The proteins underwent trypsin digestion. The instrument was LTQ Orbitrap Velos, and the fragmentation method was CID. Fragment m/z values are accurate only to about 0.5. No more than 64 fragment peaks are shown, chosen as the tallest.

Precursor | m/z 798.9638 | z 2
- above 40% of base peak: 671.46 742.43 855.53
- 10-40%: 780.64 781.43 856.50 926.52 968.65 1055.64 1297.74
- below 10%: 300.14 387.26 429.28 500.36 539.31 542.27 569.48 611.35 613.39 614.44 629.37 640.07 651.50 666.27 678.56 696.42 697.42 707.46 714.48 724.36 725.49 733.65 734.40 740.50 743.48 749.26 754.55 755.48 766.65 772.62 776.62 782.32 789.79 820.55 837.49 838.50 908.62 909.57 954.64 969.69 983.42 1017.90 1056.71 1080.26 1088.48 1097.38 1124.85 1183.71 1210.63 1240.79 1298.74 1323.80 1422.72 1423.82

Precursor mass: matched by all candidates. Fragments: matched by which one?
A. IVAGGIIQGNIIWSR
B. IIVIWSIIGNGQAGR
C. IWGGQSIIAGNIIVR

Choice C (IWGGQSIIAGNIIVR). Matching b and y ions: 2 for A, 3 for B and 20 for C.

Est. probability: 99%
Matched peaks:
300.14  b2
387.26  y3
500.36  y4
542.27  b5
611.35  b6-H2O
614.44  y5
629.37  b6
671.46  y6
724.36  b7-H2O
725.49  y7-NH3 or b7-NH3
742.43  y7 or b7
855.53  y8
856.50  y8 iso1
926.52  b9
968.65  y9
969.69  y9 iso1
983.42  b10
1055.64  y10
1056.71  y10 iso1
1183.71  y11
1210.63  b12
1240.79  y12
1297.74  y13
1298.74  y13 iso1
1323.80  b13
1422.72  b14
1423.82  b14 iso1